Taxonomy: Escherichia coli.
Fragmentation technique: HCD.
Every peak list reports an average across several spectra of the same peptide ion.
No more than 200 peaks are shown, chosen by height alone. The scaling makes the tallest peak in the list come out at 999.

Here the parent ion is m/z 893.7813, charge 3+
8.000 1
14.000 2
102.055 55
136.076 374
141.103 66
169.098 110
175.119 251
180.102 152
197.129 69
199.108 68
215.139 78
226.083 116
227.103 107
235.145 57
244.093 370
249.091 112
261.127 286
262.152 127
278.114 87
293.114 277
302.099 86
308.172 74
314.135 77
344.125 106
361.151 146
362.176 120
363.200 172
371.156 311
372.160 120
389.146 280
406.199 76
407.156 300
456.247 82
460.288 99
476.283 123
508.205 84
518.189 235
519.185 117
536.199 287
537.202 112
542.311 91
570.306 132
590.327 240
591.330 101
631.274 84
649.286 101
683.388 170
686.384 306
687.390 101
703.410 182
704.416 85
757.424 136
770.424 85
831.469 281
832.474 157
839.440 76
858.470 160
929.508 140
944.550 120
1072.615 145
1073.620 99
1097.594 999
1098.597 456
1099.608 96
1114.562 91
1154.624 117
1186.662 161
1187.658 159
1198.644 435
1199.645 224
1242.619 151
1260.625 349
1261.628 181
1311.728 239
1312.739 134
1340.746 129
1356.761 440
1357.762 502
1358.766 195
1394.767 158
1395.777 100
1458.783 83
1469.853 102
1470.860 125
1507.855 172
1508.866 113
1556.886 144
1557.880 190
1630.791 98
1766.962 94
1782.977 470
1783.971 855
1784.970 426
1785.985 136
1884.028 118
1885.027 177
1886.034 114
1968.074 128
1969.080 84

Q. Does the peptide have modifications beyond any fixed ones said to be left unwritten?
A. Yes, the following: oxidation on M6.

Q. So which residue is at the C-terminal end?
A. Arginine, R.

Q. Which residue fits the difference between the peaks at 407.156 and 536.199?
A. gap=129.043; residue=glutamate (E); residue mass=129.043

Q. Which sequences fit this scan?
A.
#1 ENYEIM[+15.9949]TPESIGLNQIQLNLTSR (99%)

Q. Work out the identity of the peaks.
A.
1783.971,y16 iso1
1357.762,y12 iso1
1782.977,y16
1356.761,y12
1784.970,y16 iso2
136.076,immonium Y
244.093,b2
686.384,y6-NH3
407.156,b3
536.199,b4
831.469,y7
389.146,b3-H2O
175.119,y1
590.327,y5
518.189,b4-H2O
1358.766,y12 iso2
1557.880,y14 iso1
703.410,y6
1885.027,y17 iso1
363.200,y3
1186.662,y10
1187.658,y10 iso1
832.474,y7 iso1
1072.615,y9
1556.886,y14
1785.985,y16 iso3
262.152,y2
1470.860,y13 iso1
476.283,y4
944.550,y8
362.176,int(IM[+15.9949]T)
1884.028,y17
519.185,b4-H2O iso1
226.083,b2-H2O
1886.034,y17 iso2
537.202,b4 iso1
1469.853,y13
687.390,y6-NH3 iso1
649.286,b5
591.330,y5 iso1
1073.620,y9 iso1
704.416,y6 iso1
770.424,y14-NH3^2
508.205,a4
631.274,b5-H2O
314.135,int(PES)
406.199,int(YEI)
102.055,a1

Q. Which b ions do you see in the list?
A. b2, b3, b4 and b5.

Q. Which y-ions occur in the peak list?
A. y1, y2, y3, y4, y5, y6, y7, y8, y9, y10, y12, y13, y14, y16 and y17.